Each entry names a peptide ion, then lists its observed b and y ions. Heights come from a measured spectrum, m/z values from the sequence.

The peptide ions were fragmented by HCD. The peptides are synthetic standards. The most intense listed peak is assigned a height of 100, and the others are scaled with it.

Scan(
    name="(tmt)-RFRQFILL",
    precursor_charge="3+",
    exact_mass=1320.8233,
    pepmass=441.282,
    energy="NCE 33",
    peakList=[(132.102, 45, "y1+"), (245.186, 20, "y2+"), (345.224, 9, "b3++"), (386.271, 4, "b1+"), (409.253, 11, "b4++"), (468.787, 31, "y7++"), (482.788, 62, "b5++"), (539.330, 100, "b6++"), (595.872, 38, "b7++")]
)

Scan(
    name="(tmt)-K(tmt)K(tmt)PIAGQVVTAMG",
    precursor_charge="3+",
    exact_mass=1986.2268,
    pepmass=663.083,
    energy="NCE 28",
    peakList=[(207.080, 78, "y2+"), (278.117, 15, "y3+"), (379.165, 11, "y4+"), (472.847, 7, "b2++"), (577.915, 7, "b4++"), (613.434, 7, "b5++"), (705.974, 52, "b7++"), (755.508, 100, "b8++"), (805.042, 89, "b9++"), (855.566, 70, "b10++"), (891.084, 81, "b11++")]
)

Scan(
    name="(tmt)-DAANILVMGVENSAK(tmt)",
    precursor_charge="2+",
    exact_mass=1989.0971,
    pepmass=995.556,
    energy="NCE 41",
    peakList=[(345.197, 42, "b1+"), (376.276, 28, "y1+"), (416.234, 31, "b2+"), (447.313, 13, "y2+"), (487.271, 32, "b3+"), (534.345, 13, "y3+"), (601.314, 100, "b4+"), (648.388, 14, "y4+"), (714.398, 50, "b5+"), (777.430, 9, "y5+"), (827.482, 40, "b6+"), (876.499, 3, "y6+"), (926.551, 15, "b7+"), (933.520, 11, "y7+"), (1057.591, 3, "b8+"), (1064.561, 11, "y8+"), (1114.613, 4, "b9+"), (1163.629, 5, "y9+"), (1276.713, 3, "y10+")]
)

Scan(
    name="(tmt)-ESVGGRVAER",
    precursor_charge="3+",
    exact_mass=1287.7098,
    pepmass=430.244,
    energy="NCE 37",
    peakList=[(175.119, 86, "y1+"), (237.637, 2, "y4++"), (304.162, 8, "y2+"), (315.688, 2, "y5++"), (344.198, 3, "y6++"), (359.213, 31, "b1+"), (372.709, 6, "y7++"), (375.199, 44, "y3+"), (408.232, 31, "b6++"), (422.243, 6, "y8++"), (446.245, 100, "b2+"), (457.766, 6, "b7++"), (465.759, 47, "y9++"), (474.267, 59, "y4+"), (493.285, 16, "b8++"), (545.313, 28, "b3+"), (557.806, 40, "b9++"), (602.335, 22, "b4+"), (659.356, 16, "b5+"), (744.411, 3, "y7+"), (930.512, 6, "y9+")]
)

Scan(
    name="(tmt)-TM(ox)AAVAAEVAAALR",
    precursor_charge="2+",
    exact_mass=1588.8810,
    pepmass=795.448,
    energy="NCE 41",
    peakList=[(175.119, 100, "y1+"), (288.203, 9, "y2+"), (331.218, 59, "b1+"), (359.240, 12, "y3+"), (430.277, 12, "y4+"), (478.253, 12, "b2+"), (501.314, 13, "y5+"), (521.306, 7, "y11++"), (549.290, 12, "b3+"), (600.383, 52, "y6+"), (620.328, 18, "b4+"), (719.396, 16, "b5+"), (729.425, 8, "y7+"), (790.433, 14, "b6+"), (800.462, 19, "y8+"), (861.470, 9, "b7+"), (871.500, 41, "y9+"), (970.568, 24, "y10+"), (990.513, 19, "b8+"), (1041.605, 27, "y11+"), (1112.642, 28, "y12+"), (1160.618, 2, "b10+")]
)

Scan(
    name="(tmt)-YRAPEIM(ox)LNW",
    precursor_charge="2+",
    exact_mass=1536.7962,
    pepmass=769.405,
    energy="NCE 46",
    peakList=[(205.097, 10, "y1+"), (319.140, 8, "y2+"), (393.234, 23, "b1+"), (423.737, 100, "b5++"), (480.279, 24, "b6++"), (549.335, 30, "b2+"), (553.797, 5, "b7++"), (620.372, 10, "b3+"), (692.344, 3, "y5+"), (717.424, 5, "b4+"), (846.467, 91, "b5+"), (959.551, 24, "b6+")]
)

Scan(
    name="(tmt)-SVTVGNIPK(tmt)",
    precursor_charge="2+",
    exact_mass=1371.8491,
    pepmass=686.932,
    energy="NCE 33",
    peakList=[(317.202, 18, "b1+"), (376.276, 5, "y1+"), (416.271, 20, "b2+"), (473.328, 100, "y2+"), (517.318, 22, "b3+"), (586.413, 8, "y3+"), (616.387, 20, "b4+"), (673.408, 10, "b5+"), (700.456, 6, "y4+"), (757.477, 28, "y5+"), (787.451, 31, "b6+"), (856.545, 11, "y6+"), (900.535, 36, "b7+"), (957.593, 12, "y7+"), (1056.661, 4, "y8+")]
)

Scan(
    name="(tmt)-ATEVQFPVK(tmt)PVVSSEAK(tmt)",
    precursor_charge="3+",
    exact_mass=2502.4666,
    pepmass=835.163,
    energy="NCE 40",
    peakList=[(301.207, 25, "b1+"), (376.276, 41, "y1+"), (402.255, 18, "b2+"), (447.313, 43, "y2+"), (531.298, 76, "b3+"), (576.355, 12, "y3+"), (630.366, 51, "b4+"), (663.387, 22, "y4+"), (701.937, 31, "y9++"), (729.940, 92, "b9++"), (750.419, 47, "y5+"), (758.425, 94, "b5+"), (778.466, 4, "b10++"), (799.998, 51, "y11++"), (828.000, 18, "b11++"), (849.488, 29, "y6+"), (873.532, 14, "y12++"), (905.493, 59, "b6+"), (921.050, 4, "b13++"), (937.561, 4, "y13++"), (948.556, 8, "y7+"), (987.095, 6, "y14++"), (1002.546, 4, "b7+"), (1029.088, 4, "b15++"), (1045.609, 100, "y8+"), (1051.617, 4, "y15++"), (1064.606, 2, "b16++"), (1101.614, 12, "b8+"), (1102.141, 2, "y16++"), (1402.867, 4, "y9+"), (1458.872, 4, "b9+"), (1598.988, 8, "y11+")]
)

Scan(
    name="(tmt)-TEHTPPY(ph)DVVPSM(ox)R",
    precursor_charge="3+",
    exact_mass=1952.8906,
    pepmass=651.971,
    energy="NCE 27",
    peakList=[(175.119, 2, "y1+"), (299.163, 1, "b3++"), (349.687, 6, "b4++"), (398.214, 1, "b5++"), (460.260, 2, "b2+"), (506.239, 13, "y4+"), (568.255, 2, "b7++"), (580.246, 4, "y9++"), (605.308, 3, "y5+"), (625.768, 8, "b8++"), (628.773, 100, "y10++"), (675.302, 9, "b9++"), (679.297, 4, "y11++"), (698.367, 39, "b4+"), (704.376, 2, "y6+"), (724.837, 7, "b10++"), (819.403, 1, "y7+"), (1159.485, 2, "y9+"), (1256.538, 2, "y10+")]
)